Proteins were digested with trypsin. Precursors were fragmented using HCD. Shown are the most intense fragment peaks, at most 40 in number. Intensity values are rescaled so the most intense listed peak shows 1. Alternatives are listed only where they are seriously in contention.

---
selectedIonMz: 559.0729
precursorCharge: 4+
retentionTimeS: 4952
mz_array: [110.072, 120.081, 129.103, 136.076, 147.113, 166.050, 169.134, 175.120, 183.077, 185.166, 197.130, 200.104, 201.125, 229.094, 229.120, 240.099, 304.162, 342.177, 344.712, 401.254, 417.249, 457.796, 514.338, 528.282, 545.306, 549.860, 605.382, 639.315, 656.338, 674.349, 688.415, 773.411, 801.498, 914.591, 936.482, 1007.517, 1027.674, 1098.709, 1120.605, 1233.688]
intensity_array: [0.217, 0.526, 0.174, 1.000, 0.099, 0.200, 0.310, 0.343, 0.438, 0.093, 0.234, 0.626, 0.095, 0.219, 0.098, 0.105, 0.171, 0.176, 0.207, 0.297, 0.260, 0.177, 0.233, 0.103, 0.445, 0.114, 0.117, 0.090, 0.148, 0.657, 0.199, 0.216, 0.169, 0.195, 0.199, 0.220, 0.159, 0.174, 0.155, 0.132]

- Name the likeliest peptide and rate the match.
  AQPVLLQHLLLAYVEQLER
Conf.: 99%

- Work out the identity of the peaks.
  175.120,y_1
304.162,y_2
417.249,y_3
545.306,y_4
674.349,y_5
773.411,y_6
936.482,y_7
1007.517,y_8
1120.605,y_9
1233.688,y_10
200.104,b_2
528.282,y_4-NH3
656.338,y_5-H2O
183.077,b_2-NH3
169.134,internal-PV-CO
197.130,internal-PV
201.125,internal-VE-CO
229.120,internal-VE
688.415,internal-PVLLQH
110.072,imm(H)
136.076,imm(Y)

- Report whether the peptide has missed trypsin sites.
  No missed cleavages.